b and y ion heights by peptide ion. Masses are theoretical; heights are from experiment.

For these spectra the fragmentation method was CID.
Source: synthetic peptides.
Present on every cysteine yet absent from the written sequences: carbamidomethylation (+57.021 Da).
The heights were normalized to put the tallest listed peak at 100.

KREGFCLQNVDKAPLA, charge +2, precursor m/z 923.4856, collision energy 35
285.203 1 b2
300.192 9 y3
371.229 5 y4
414.235 2 y8 2+
414.246 2 b3
471.267 1 b4
478.264 1 y9 2+
499.324 16 y5
510.258 1 b8 2+
567.280 1 b9 2+
614.351 3 y6
616.814 4 b10 2+
618.336 2 b5
674.327 15 b11 2+
688.356 1 y12 2+
713.419 2 y7
738.375 10 b12 2+
773.893 100 b13 2+
778.366 2 b6
781.388 1 y14 2+
822.420 8 b14 2+
827.462 2 y8
859.438 10 y15 2+
878.962 52 b15 2+
891.451 7 b7
955.521 1 y9
1019.509 6 b8
1068.605 1 y10
1133.552 4 b9
1228.635 1 y11
1232.620 9 b10
1347.647 32 b11
1375.704 1 y12
1432.725 2 y13
1475.742 10 b12
1546.779 19 b13
1561.768 1 y14
1717.869 1 y15
1756.916 1 b15

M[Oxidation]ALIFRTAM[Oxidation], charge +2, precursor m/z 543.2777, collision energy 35
166.053 7 y1
219.080 25 b2
237.090 2 y2
321.157 1 y5 2+
332.164 68 b3
338.138 4 y3
377.699 1 y6 2+
425.236 1 b7 2+
434.241 3 y7 2+
445.248 35 b4
469.760 2 y8 2+
494.239 21 y4
592.316 7 b5
641.308 100 y5
748.417 6 b6
754.392 86 y6
849.465 5 b7
867.476 24 y7
920.502 23 b8
938.513 2 y8

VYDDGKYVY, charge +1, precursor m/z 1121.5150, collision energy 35
378.166 1 b3
444.213 1 y3
493.193 5 b4
550.214 4 b5
572.308 1 y4
629.329 5 y5
678.309 36 b6
744.356 6 y6
841.373 46 b7
859.383 4 y7
940.441 100 b8
1022.447 1 y8

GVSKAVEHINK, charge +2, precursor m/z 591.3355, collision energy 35
222.134 1 b5 2+
244.129 8 b3
261.156 27 y2
320.674 1 y5 2+
336.190 1 b7 2+
370.208 1 y6 2+
372.224 9 b4
374.240 10 y3
404.719 5 b8 2+
405.727 2 y7 2+
443.261 17 b5
461.261 15 b9 2+
469.775 25 y8 2+
511.299 41 y4
513.291 100 y9 2+
518.283 57 b10 2+
542.330 31 b6
640.341 37 y5
671.372 35 b7
739.410 49 y6
808.431 25 b8
810.447 92 y7
921.515 56 b9
938.542 6 y8
1025.574 13 y9
1035.558 21 b10

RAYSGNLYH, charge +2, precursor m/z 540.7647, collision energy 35
156.077 15 y1
228.146 2 b2
268.135 1 b5 2+
302.148 1 y5 2+
319.140 12 y2
325.156 1 b6 2+
381.698 3 b7 2+
391.209 1 b3
427.196 2 y7 2+
432.224 2 y3
462.714 3 y8 2+
478.241 2 b4
535.262 1 b5
546.267 1 y4
603.289 1 y5
649.305 9 b6
690.321 1 y6
762.389 32 b7
853.384 1 y7
924.421 9 y8
925.453 100 b8

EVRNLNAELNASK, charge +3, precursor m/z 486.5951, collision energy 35
147.113 1 y1
193.113 1 b3 2+
210.116 1 y4 2+
229.118 1 b2
234.145 4 y2
266.658 5 y5 2+
305.182 5 y3
306.677 2 b5 2+
331.179 7 y6 2+
363.698 7 b6 2+
366.698 23 y7 2+
385.219 3 b3
399.217 9 b7 2+
419.225 34 y4
423.719 19 y8 2+
463.738 11 b8 2+
480.261 14 y9 2+
499.262 1 b4
520.280 3 b9 2+
532.309 100 y5
537.283 1 y10 2+
577.302 1 b10 2+
612.346 6 b5
612.820 6 b11 2+
615.333 8 y11 2+
656.336 2 b12 2+
661.352 47 y6
664.868 1 y12 2+
726.389 4 b6
732.389 39 y7
797.426 2 b7
846.432 6 y8
926.469 1 b8